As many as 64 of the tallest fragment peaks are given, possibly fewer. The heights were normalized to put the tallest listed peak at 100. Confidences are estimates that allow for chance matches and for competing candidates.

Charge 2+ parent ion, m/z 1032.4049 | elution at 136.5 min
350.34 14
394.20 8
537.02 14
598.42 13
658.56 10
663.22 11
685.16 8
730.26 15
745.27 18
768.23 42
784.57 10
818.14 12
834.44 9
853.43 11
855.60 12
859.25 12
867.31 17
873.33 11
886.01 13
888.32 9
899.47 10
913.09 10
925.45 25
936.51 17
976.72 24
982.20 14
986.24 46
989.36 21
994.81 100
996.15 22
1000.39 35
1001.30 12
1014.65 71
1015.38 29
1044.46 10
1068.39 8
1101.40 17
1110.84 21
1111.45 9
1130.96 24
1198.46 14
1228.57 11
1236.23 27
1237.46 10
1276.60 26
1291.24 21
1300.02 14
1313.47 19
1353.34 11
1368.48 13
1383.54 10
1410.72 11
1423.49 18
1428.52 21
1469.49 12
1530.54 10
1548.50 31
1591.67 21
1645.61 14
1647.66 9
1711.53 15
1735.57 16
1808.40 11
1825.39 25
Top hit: TLNSGYDDSDWM(+15.99)FYNYG
Confidence: confident, 98%
Modifications: oxidation on M12
Theoretical neutral mass: 2062.7891 Da
Precursor error: +3.0 ppm
Bonds covered: 10 of 16
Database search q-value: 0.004
Residues whose order the peaks leave open: T1-N3, S4-G5, W11-M12, N15-G17
Fragment ions: 663.22: y5, 996.15: y7, 1068.39: b10, 1111.45: y8, 1198.46: y9, 1313.47: y10, 1383.54: b12-H2O, 1428.52: y11, 1530.54: b13-H2O, 1548.50: b13, 1591.67: y12, 1711.53: b14, 1735.57: y14

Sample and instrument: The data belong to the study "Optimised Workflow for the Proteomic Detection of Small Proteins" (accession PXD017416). Sample details: organism: Bacillus subtilis; strain: 168 trp+; material: cells; extract: Arg-C digest; method: LTQ Orbitrap Elite, CID. For these spectra the fragmentation method was CID. Expect fragment mass errors of up to 0.5 m/z.